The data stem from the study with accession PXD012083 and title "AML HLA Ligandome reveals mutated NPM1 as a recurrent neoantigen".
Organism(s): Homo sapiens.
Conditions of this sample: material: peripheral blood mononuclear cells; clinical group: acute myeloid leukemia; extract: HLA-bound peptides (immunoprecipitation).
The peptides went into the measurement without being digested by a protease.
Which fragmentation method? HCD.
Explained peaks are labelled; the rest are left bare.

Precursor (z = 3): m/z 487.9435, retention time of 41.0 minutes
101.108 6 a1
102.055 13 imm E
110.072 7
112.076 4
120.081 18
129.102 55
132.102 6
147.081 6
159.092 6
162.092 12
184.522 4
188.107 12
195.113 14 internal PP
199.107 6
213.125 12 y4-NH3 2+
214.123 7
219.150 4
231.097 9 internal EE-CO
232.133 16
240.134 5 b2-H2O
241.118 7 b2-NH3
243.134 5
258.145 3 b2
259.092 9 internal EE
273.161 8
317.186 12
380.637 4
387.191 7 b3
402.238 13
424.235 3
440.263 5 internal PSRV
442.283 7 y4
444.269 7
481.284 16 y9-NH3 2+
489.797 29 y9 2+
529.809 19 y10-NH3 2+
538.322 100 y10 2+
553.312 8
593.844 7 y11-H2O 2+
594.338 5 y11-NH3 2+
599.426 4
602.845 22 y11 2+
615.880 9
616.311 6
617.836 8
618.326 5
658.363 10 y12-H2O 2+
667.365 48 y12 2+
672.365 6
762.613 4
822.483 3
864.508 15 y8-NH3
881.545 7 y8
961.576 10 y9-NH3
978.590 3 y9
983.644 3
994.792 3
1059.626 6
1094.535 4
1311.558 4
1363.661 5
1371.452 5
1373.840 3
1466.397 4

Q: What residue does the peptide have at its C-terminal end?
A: Valine, symbol V.

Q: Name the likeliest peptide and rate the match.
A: KEEPPPSRVPRAV
Estimated confidence: 99%

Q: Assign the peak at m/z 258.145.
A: m/z 258.145 is identified as b2, representing the first 2 residues (KE), charge 1+.

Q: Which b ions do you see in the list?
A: b2 and b3.

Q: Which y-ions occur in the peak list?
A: y4, y8, y9, y10, y11 and y12.

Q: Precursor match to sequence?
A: Theoretical m/z 487.9439; mass error -0.9 ppm.